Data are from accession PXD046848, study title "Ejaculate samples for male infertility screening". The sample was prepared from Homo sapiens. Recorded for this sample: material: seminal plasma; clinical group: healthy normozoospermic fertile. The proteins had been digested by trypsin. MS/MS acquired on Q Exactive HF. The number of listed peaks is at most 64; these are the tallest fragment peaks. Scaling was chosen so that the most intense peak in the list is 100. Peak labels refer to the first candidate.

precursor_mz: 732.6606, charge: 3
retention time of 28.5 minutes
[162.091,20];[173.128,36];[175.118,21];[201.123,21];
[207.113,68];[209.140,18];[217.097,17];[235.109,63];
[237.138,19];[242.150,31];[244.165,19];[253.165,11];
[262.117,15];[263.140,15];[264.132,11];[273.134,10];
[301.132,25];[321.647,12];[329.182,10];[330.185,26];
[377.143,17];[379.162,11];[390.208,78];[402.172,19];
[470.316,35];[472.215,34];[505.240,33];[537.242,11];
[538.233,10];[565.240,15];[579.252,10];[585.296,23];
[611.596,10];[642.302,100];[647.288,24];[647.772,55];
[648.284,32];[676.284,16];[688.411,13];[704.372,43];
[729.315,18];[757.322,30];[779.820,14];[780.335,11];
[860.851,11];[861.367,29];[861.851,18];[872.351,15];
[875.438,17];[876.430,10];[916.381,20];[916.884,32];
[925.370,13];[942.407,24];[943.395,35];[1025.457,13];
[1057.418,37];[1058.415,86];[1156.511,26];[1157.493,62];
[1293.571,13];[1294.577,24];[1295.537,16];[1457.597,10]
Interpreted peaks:
| m/z | ion |
|---|---|
| 175.118 | y1 +R |
| 390.208 | y3 +QS |
| 505.240 | y4 +D |
| 642.302 | y5 +H |
| 321.647 | y5++ |
| 757.322 | y6 +D |
| 379.162 | y6++ |
| 942.407 | y8 +AN |
| 1057.418 | y9 +D |
| 1156.511 | y10 +V |
| 1293.571 | y11 +H |
| 647.288 | y11++ |
| 235.109 | b2 +FS |
| 925.370 | y8-NH3 |
| 916.381 | y15-NH3++ |
| 217.097 | b2-H2O |
| 330.185 | b3-H2O |
| 207.113 | a2 |
| 329.182 | int SIQ |
| 565.240 | int YTYH |
| 916.884 | y15-NH3++ iso1 |
Top hit: FSIQYTYHVDANDHDQSR
Conf.: confident
Other contenders: none
Intensity explained: 41%
Bond coverage: 10 of 17
Source protein: Semenogelin-1 (SEMG1, P04279)
Position in protein: 63-80
Measured neutral mass: 2194.960 Da
Termini: one end was not made by the enzyme
Order not fixed by the main ion series: F1-S2, I3-Y7, A11-N12, Q16-S17